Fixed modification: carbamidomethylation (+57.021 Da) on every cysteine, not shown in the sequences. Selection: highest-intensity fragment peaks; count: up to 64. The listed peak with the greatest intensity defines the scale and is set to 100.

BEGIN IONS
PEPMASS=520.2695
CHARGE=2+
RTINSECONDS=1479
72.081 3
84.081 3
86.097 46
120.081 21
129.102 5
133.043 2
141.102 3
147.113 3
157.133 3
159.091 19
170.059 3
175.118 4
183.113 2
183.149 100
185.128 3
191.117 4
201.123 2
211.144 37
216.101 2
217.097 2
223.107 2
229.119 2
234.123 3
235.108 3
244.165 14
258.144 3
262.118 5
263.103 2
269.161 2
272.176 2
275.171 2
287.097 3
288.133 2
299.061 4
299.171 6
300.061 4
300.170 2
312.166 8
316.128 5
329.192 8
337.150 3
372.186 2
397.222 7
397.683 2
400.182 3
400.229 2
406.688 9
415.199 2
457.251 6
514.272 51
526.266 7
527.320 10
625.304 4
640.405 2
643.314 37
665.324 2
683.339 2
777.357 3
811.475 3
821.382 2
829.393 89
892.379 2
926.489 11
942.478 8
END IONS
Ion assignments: a2+ (183.149); y8+ (829.393); y6+ (514.272); imm. L/I (86.097); y7+ (643.314); b2+ (211.144); imm. W (159.091); y8-NH3++ (406.688); y9+ (942.478); y3-NH3+ (312.166); y3+ (329.192); b3+ (397.222); b4+ (526.266); y5+ (457.251); int(WE) (316.128); y7-H2O+ (625.304); y1+ (175.118); int(IW) (300.170); int(IW-CO) (272.176); int(WE-CO) (288.133); y8++ (415.199); y4+ (400.229)
Top candidate: PIWEGGAPGR
Match probability: 99%
Modified residues: none | Theoretical neutral mass: 1038.5247 Da | Precursor mass error: -0.2 ppm | Intensity explained: 74%

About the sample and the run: In terms of species, the sample is from Nezara viridula. Salivary gland proteomes of two phytophagous stink bugs, the invasive brown marmorated stink bug and the native southern green stink bug, were characterised by LC-MS/MS to compare salivary protein functions relevant to plant-insect interactions. This part of the dataset holds the southern green stink bug sample. Experimental condition: material: salivary glands; sex and stage: mature female; extract: soluble protein extract, trypsin digest. Protease: trypsin. Data acquired on Q Exactive Plus.